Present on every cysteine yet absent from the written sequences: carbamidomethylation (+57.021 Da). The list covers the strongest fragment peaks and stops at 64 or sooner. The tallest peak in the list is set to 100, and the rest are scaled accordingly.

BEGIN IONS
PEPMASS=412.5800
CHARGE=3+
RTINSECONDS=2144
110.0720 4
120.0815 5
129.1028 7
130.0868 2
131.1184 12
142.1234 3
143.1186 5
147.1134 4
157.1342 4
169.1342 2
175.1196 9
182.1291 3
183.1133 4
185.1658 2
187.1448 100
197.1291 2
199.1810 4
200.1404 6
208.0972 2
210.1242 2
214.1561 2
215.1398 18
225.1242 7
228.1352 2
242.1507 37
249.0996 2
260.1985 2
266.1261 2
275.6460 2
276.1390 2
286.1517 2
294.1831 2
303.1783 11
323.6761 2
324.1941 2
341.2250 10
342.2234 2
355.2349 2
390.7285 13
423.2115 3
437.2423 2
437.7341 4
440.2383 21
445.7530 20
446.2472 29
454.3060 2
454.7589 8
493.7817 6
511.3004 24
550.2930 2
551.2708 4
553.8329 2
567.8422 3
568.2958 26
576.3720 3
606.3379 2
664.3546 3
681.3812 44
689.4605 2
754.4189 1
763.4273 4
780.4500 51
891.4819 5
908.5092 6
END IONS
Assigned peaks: 175.12 = y1 +R; 303.18 = y2 +Q; 440.24 = y3 +H; 568.30 = y4 +Q; 681.38 = y5 +L; 780.45 = y6 +V; 390.73 = y6++; 908.51 = y7 +Q; 454.76 = y7++; 511.30 = y8++ +L; 567.84 = y9++ +L; 215.14 = b2 +TL; 286.15 = y2-NH3; 423.21 = y3-NH3; 551.27 = y4-NH3; 276.14 = y4-NH3++; 664.35 = y5-NH3; 763.43 = y6-NH3; 891.48 = y7-NH3; 446.25 = y7-NH3++; 197.13 = b2-H2O; 187.14 = a2; 200.14 = internal QV-CO; 214.16 = internal LQ-CO; 228.14 = internal QV; 242.15 = internal LQ; 266.13 = internal QH; 355.23 = internal LLQ; 454.31 = internal LLQV; 110.07 = immonium H
Call: TLLQVLQHQR
How sure: almost certain
Chemical formula: C54H94N18O15
Mass error: +2.9 ppm

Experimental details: Source species: Homo sapiens. How were the ions fragmented? By HCD.